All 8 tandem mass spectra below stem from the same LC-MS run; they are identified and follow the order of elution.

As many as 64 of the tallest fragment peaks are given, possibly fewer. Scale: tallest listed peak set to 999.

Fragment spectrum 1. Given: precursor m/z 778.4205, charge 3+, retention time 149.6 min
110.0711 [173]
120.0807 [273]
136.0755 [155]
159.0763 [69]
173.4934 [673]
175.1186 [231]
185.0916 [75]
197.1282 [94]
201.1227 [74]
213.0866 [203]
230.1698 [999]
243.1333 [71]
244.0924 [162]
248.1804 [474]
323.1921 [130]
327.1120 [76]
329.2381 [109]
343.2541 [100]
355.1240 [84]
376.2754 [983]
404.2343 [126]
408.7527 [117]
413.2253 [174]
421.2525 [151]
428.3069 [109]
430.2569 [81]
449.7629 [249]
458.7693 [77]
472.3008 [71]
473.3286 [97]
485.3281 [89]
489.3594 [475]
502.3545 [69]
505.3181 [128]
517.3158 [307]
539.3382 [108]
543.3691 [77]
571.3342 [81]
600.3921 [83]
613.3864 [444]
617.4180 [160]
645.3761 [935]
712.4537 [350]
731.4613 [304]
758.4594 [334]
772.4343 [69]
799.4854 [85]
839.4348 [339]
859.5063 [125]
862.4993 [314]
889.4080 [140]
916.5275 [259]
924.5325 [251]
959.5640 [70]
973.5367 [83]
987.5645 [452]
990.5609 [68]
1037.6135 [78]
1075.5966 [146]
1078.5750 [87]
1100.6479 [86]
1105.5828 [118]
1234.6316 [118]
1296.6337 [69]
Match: [TMT6plex]-VVGQVPDLPSC[Carbamidomethyl]LPLTDHTR [99%]
Identified fragments:
imm. H	110.0711
y1	175.1186
tag ion	230.1698
b1	329.2381
y3	413.2253
b2	428.3069
b3	485.3281
b4	613.3864
b5	712.4537
y7	839.4348
b7	924.5325
b8	1037.6135
y11	1296.6337
Likely also present: [TMT6plex]-SSIQITGALEDQMNQLK[TMT6plex], charge 3, m/z 778.76; its peaks: y1 376.2754, b2 404.2343, y2 489.3594, b3 517.3158, y3 617.4180, b4 645.3761, y4 731.4613, b5 758.4594, b6 859.5063, y5 862.4993, b7 916.5275, b8 987.5645, y6 990.5609, b9 1100.6479, y7 1105.5828, y8 1234.6316

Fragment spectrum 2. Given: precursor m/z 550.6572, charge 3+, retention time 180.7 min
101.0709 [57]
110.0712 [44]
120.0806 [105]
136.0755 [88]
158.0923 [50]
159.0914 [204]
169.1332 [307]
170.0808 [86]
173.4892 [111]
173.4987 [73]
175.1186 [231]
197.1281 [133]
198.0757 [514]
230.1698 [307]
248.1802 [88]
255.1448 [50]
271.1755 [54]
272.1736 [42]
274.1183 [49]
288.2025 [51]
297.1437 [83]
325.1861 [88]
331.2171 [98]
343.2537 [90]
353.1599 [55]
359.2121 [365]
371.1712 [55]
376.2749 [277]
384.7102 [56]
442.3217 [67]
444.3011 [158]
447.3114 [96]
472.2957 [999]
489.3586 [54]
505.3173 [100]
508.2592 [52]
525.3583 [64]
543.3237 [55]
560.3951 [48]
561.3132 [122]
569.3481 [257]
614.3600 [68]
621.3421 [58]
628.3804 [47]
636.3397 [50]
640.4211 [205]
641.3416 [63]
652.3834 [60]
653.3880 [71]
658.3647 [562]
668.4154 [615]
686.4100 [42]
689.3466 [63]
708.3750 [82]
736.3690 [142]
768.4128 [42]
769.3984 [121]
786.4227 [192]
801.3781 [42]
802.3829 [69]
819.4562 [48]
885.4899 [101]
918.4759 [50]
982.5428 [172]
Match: [TMT6plex]-EIPVPVQPSWLR [99%]
Identified fragments:
imm. Q	101.0709
y1-17	158.0923
imm. W	159.0914
PV-28 internal	169.1332
y1	175.1186
PV internal	197.1281
tag ion	230.1698
y2-17	271.1755
SW internal	274.1183
y2	288.2025
PVQ internal	325.1861
a1	331.2171
PSW-18 internal	353.1599
b1	359.2121
PSW internal	371.1712
y6-18^2+	384.7102
a2	444.3011
b2	472.2957
y4	561.3132
b3	569.3481
a4	640.4211
y5-17	641.3416
y5	658.3647
b4	668.4154
y6-18	768.4128
y6-17	769.3984
y6	786.4227
y7	885.4899
y8	982.5428

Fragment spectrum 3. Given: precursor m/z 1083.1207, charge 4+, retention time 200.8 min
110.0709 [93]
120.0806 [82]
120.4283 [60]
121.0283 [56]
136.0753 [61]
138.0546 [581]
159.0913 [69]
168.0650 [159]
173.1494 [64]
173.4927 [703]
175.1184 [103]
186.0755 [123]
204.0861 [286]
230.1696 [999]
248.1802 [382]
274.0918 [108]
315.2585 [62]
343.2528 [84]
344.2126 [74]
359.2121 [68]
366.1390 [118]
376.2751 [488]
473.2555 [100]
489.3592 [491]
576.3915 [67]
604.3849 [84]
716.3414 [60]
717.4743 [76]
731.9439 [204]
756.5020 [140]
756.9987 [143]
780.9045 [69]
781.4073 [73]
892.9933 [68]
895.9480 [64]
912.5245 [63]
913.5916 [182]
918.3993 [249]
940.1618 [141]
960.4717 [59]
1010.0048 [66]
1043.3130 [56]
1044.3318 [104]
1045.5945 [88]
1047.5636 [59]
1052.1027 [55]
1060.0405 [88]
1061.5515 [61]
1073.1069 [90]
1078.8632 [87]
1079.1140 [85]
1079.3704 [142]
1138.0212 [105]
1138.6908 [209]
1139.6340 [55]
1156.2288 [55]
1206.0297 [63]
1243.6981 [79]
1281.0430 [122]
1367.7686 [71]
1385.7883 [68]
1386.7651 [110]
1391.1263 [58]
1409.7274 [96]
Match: [TMT6plex]-NEGGESDWVK[TMT6plex]TEEVVVK[TMT6plex]EDLQK[TMT6plex]PVLDLK[TMT6plex] [99%]
Identified fragments:
imm. W	159.0913
tag ion	230.1696
b1	344.2126
y1	376.2751
b2	473.2555
y2	489.3592
y3	604.3849
b5	716.3414
y4	717.4743
y9^2+	756.5020
y9^2+ iso1	756.9987
b10^2+	780.9045
b10^2+ iso1	781.4073
b12^2+	895.9480
y6	913.5916
b7	918.3993
b19^3+	940.1618
b13^2+	960.4717
b14^2+	1010.0048
precursor-17^4+	1078.8632
precursor-17^4+ iso1	1079.1140
precursor-17^4+ iso2	1079.3704
y21^3+	1138.0212
b22^3+	1139.6340
y14^2+	1156.2288
b26^3+	1281.0430
b19^2+	1409.7274

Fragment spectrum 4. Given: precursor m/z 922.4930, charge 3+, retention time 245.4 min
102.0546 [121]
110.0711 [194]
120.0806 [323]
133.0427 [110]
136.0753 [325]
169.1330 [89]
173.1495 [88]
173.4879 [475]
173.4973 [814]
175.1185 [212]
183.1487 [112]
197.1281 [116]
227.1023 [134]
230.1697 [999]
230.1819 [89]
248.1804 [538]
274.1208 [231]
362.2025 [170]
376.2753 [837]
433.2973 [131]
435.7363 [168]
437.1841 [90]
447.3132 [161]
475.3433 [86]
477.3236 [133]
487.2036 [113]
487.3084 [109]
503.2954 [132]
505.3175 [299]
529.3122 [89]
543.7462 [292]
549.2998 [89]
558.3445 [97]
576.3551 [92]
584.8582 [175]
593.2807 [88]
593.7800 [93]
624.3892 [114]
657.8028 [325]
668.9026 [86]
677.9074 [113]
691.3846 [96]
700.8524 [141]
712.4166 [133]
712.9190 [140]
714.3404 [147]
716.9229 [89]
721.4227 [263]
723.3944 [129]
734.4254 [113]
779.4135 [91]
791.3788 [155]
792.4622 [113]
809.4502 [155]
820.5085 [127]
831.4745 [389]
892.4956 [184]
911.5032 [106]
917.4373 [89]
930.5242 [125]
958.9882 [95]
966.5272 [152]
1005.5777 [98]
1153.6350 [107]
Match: [TMT6plex]-IYEGSILEADC[Carbamidomethyl]DILIPAASEK[TMT6plex] [85%]
Identified fragments:
imm. E	102.0546
imm. C(cam)	133.0427
imm. Y	136.0753
tag ion	230.1697
y1	376.2753
y2-18	487.3084
y2	505.3175
y11^2+	723.3944
y5	734.4254
b5	779.4135
y6	831.4745
b6	892.4956
b7	1005.5777

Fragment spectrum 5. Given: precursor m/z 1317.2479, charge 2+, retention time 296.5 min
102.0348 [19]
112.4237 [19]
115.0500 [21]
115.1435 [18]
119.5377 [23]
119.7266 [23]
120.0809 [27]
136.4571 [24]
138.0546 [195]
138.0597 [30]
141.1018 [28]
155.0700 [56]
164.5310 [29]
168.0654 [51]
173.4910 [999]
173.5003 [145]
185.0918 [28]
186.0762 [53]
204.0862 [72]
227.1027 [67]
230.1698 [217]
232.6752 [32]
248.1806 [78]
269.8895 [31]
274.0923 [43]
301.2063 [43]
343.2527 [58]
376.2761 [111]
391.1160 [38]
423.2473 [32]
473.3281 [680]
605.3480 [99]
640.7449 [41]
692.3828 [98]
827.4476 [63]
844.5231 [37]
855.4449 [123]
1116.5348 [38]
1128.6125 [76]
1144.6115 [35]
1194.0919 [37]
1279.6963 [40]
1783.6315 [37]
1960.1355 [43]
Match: [TMT6plex]-LFDSYPITLIIPQEVSDPK[TMT6plex] [90%]
Identified fragments:
imm. F	120.0809
tag ion	230.1698
b1	343.2527
y1	376.2761
y2	473.3281
b3	605.3480
b4	692.3828
a5	827.4476
b5	855.4449
y8	1128.6125
b9	1279.6963

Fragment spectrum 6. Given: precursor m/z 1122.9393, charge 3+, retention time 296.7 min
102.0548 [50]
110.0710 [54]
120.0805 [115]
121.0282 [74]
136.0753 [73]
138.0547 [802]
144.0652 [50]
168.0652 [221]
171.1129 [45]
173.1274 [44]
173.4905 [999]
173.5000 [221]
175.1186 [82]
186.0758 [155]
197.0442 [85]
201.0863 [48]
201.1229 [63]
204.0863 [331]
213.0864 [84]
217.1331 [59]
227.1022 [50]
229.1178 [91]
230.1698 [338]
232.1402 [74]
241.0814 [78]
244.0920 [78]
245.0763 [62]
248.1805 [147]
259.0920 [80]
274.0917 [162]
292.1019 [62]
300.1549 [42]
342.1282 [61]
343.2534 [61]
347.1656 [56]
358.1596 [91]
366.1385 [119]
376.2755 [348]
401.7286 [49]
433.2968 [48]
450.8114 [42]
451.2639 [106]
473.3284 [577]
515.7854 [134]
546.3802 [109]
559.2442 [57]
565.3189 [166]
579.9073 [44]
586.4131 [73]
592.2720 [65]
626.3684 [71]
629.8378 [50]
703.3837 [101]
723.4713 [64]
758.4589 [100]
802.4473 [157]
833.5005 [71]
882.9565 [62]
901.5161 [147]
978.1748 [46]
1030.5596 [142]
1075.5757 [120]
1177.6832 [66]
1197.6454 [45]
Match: [TMT6plex]-AAETTVVEVEEIVDIGSFAPEDIHIPK[TMT6plex] [90%]
Identified fragments:
imm. E	102.0548
imm. H	110.0710
imm. F	120.0805
tag ion	230.1698
PED internal	342.1282
EVE internal	358.1596
y1	376.2755
y2	473.3284
y3	586.4131
PEDIH internal	592.2720
b5	703.3837
y4	723.4713
b6	802.4473
b7	901.5161
b8	1030.5596
y8	1177.6832

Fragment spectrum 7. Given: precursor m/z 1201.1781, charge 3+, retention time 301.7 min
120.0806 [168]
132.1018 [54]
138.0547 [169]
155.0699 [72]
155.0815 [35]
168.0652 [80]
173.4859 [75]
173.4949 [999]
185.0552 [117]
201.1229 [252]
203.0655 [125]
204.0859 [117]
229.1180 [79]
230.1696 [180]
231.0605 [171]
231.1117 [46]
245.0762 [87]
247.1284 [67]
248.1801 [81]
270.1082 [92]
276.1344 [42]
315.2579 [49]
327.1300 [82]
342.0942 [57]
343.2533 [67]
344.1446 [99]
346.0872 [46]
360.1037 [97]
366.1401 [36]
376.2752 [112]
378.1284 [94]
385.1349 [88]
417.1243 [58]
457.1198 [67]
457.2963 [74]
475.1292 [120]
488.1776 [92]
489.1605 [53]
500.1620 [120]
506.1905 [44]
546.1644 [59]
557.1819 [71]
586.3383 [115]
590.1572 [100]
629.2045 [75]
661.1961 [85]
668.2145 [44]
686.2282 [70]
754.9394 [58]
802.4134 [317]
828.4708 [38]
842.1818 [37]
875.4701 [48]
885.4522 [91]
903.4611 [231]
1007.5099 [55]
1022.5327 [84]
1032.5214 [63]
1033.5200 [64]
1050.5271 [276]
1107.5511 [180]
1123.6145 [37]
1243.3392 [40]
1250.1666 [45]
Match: [TMT6plex]-INETDTFGPGDDDEIQFDDIADDDEDIDDI [90%]
Identified fragments:
imm. F	120.0806
y1	132.1018
y2-18	229.1180
tag ion	230.1696
y2	247.1284
PGD internal	270.1082
a1	315.2579
GPGD internal	327.1300
DDE-18 internal	342.0942
b1	343.2533
y3-18	344.1446
DDD internal	346.0872
DDE internal	360.1037
FDD internal	378.1284
PGDD internal	385.1349
ADDD internal	417.1243
b2	457.2963
DDDE internal	475.1292
PGDDD internal	500.1620
QFDD internal	506.1905
b3	586.3383
PGDDDE internal	629.2045
b5	802.4134
a6	875.4701
b6-18	885.4522
b6	903.4611
a7	1022.5327
b7-18	1032.5214
b7-18 iso1	1033.5200
b7	1050.5271
b8	1107.5511

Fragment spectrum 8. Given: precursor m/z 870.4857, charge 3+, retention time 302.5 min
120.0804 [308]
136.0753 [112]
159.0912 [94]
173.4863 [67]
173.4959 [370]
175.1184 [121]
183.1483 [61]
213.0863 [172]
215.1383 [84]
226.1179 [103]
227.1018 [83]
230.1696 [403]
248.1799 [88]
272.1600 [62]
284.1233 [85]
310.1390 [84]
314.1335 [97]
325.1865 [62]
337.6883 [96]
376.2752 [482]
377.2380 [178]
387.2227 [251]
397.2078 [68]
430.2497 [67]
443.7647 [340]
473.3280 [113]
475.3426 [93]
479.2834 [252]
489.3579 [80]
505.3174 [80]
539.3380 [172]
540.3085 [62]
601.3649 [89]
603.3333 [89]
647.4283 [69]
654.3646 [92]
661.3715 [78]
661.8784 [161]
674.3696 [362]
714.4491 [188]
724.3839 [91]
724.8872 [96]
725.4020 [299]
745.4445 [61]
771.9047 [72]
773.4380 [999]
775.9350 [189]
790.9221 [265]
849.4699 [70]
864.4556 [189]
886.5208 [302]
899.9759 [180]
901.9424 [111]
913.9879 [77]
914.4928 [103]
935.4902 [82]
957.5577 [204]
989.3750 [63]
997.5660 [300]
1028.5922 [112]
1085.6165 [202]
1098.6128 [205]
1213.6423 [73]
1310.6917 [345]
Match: [TMT6plex]-FPEAVLAAGLTPDTPADILALER [99%]
Identified fragments:
imm. F	120.0804
y1	175.1184
tag ion	230.1696
GLT internal	272.1600
PAD internal	284.1233
TPD internal	314.1335
b1	377.2380
PEAV internal	397.2078
y5	601.3649
b3	603.3333
b4	674.3696
y6	714.4491
a5	745.4445
b5	773.4380
b6	886.5208
b7	957.5577
y9	997.5660
b8	1028.5922
b9	1085.6165
y10	1098.6128
y11	1213.6423
y12	1310.6917

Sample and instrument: The sample is from Sus scrofa domesticus. Experimental condition: strain: Large White; material: myocardial tissue. Proteolysis was carried out with trypsin. The instrument was Orbitrap Fusion, and the fragmentation method was HCD.